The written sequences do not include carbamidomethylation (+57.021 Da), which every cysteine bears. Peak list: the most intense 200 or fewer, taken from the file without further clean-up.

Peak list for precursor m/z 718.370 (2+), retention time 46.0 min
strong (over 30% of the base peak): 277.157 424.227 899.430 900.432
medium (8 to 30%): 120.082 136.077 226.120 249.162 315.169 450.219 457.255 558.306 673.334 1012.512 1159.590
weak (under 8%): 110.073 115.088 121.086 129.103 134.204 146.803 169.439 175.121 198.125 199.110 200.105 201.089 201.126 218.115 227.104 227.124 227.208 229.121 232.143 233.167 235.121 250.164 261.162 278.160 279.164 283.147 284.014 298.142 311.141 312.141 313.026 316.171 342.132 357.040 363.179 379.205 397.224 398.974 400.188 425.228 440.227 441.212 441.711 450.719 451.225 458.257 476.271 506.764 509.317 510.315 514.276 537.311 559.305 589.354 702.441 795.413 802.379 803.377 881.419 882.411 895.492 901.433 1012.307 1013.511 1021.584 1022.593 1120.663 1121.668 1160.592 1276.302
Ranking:
* LYFLPEDTPQGR, probability 99%
Modified residues: none | Theoretical neutral mass: 1434.7143 Da | Explained intensity: 87% | Bond coverage: 9 of 11
Fragment matches: y8 (899.430); b2 (277.157); y8+i (900.432); b3 (424.227); a2 (249.162); y5 (558.306); y8²⁺ (450.219); y10 (1159.590); immonium Y (136.077); y9 (1012.512); immonium F (120.082); internal PQ (226.120); y4 (457.255); y6 (673.334); b2+i (278.160); b3+i (425.228); y9+i (1013.511); y10+i (1160.592); y7 (802.379); y5+i (559.305); y8+2i (901.433); internal FL-CO (233.167); y8²⁺+i (450.719); y8-NH3 (882.411); y4-NH3 (440.227); internal YF (311.141); a2+i (250.164); internal YF-CO (283.147); y9²⁺ (506.764); internal TP (199.110); a4 (509.317); y2 (232.143); internal PED (342.132); internal FL (261.162); y7+i (803.377); y8-H2O (881.419); b4 (537.311); internal PQ+i (227.124); y4+i (458.257); y8²⁺+2i (451.225); internal PQ-CO (198.125); y8-H2O²⁺ (441.212); y1 (175.121); internal PE (227.104); y8-H2O²⁺+i (441.711); b2+2i (279.164); immonium F+i (121.086)

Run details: Taxon: Homo sapiens. Enzyme: trypsin. The peptide ions were fragmented by HCD.